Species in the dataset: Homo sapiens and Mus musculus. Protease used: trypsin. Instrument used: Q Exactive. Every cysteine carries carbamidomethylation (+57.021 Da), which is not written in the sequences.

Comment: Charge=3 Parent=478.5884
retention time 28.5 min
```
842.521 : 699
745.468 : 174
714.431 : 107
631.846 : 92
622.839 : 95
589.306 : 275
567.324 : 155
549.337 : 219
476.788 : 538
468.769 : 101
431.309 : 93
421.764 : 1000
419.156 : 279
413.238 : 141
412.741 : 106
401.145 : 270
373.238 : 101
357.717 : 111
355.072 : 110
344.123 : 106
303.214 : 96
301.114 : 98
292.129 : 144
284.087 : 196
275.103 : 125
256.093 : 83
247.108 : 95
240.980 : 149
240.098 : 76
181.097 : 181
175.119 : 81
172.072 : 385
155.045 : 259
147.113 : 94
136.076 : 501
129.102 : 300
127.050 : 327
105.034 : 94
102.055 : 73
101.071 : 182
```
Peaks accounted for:
mz,ion
147.113,y1 +K
303.214,y2 +R
431.309,y3 +K
745.468,y6 +SNI
373.238,y6^2
842.521,y7 +P
421.764,y7^2
567.324,y9^2 +YQ
631.846,y10^2 +E
172.072,b2 +GN
301.114,b3 +E
129.102,y1-H2O
476.788,y8-H2O^2
622.839,y10-H2O^2
155.045,b2-NH3
284.087,b3-NH3
292.129,internal YQ
101.071,imm Q
102.055,imm E
136.076,imm Y
Top candidate: GNEYQPSNIKRK
Assignment confidence: 99%
Modifications: none
Theoretical neutral mass: 1432.7423 Da
Bonds covered: 7 of 11
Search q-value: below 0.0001
Neutral mass: 1432.743 Da